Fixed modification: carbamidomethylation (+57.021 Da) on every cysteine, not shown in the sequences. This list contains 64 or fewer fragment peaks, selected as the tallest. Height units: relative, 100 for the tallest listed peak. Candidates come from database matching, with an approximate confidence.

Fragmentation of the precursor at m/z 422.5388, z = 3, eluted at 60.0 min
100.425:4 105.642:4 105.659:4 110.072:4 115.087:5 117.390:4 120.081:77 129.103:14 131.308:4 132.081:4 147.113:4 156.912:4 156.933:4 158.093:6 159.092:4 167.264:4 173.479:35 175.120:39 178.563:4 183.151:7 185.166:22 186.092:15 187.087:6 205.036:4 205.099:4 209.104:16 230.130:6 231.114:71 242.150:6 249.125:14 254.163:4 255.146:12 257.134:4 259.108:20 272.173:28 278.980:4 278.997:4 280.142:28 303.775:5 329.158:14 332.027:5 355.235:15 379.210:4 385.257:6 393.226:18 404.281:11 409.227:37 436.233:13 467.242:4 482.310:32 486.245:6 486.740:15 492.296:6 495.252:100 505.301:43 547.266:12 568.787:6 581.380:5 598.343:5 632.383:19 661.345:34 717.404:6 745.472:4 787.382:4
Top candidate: EFGDRPQGGFR
Match confidence: 99%
Modifications: none
Formula: C55H80N18O17
Theoretical neutral mass: 1264.5949 Da
Precursor error: -0.2 ppm
Intensity explained: 43%
Backbone bonds with an ion: 7 of 10
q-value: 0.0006
Protein's organism: Nitratidesulfovibrio vulgaris
Observed mass: 1264.595 Da
Order taken from the database: G3-D4, P6-Q7, G9-F10
What each peak is: 120.081 is immonium F | 158.093 is y1-NH3 | 175.120 is y1 | 205.099 is FG internal | 249.125 is a2 | 254.163 is RP internal | 259.108 is b2-H2O | 329.158 is GDR internal | 379.210 is y3 | 409.227 is y7 2+ | 436.233 is y4 | 486.245 is y9-H2O 2+ | 486.740 is y9-NH3 2+ | 495.252 is y9 2+ | 547.266 is y5-NH3 | 568.787 is y10 2+ | 661.345 is y6

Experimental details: Species of origin: Nitratidesulfovibrio vulgaris str. Hildenborough. Conditions of this sample: strain: Hildenborough DSM 644; material: whole cell pellet; treatment: no sulfamethoxazole; dose: 0 µM; medium: hydrogen, acetate, sulfate; time: day 31, late stationary phase; extract: tryptic digest of crude extract. Proteolysis was carried out with trypsin. Acquisition details: instrument Orbitrap Fusion, fragmentation HCD.